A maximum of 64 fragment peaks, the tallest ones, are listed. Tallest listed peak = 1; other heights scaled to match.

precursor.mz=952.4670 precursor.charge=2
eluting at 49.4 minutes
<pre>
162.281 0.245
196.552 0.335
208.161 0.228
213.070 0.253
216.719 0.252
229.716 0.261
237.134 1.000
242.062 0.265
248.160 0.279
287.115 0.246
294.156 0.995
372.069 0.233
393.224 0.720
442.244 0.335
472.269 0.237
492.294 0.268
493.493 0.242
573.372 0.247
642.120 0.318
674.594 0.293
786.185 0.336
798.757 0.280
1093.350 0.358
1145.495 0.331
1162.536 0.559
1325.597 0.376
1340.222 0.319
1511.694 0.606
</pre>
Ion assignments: y_2 at 248.160 | y_11 at 1162.536 | y_12 at 1325.597 | y_14 at 1511.694 | b_2 at 237.134 | b_3 at 294.156 | b_4 at 393.224 | b_5 at 492.294
Top hit: VHGVVSYGPAGMC[+57.0215]NQVTK
Probability: 90%
Other candidates: none
Elemental formula: C81H130N24O25S2
Order not shown by the fragments: V1-H2, G8-V16, T17-K18

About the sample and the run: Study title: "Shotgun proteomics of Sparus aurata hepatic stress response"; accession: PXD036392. The sample was obtained from Sparus aurata. The peptides come from proteins digested with trypsin. Recorded on Q Exactive.